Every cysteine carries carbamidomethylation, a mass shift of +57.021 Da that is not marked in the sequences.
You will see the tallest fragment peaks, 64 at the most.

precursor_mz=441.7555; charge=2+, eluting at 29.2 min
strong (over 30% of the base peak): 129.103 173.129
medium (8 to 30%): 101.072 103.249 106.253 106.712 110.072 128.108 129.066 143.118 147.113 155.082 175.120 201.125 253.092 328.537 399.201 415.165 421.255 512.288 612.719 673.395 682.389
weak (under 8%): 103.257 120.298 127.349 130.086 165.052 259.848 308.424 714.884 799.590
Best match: TVAVIHDK [0.99]
Chemical formula: C39H67N11O12 | Calculated monoisotopic mass: 881.4971 Da | Error: -0.7 ppm | Source protein: Leucine-, isoleucine-, valine-, threonine-, and alanine-binding protein (braC, A0ABR4RJI8) | Protein positions: 169-176 | Protein's organism: Bordetella bronchiseptica
Peak assignments: 173.129 -> a2+ | 129.103 -> y1-H2O+ | 110.072 -> immonium H | 682.389 -> y6+ | 201.125 -> b2+ | 399.201 -> y3+ | 512.288 -> y4+ | 147.113 -> y1+ | 421.255 -> internal AVIH | 130.086 -> y1-NH3+

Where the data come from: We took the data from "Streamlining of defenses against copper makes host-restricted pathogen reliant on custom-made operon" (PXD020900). Sample origin: Bordetella bronchiseptica. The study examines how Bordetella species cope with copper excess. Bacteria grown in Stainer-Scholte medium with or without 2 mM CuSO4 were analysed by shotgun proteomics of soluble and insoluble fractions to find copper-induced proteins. Protease used: trypsin. Instrument for these spectra: Q Exactive.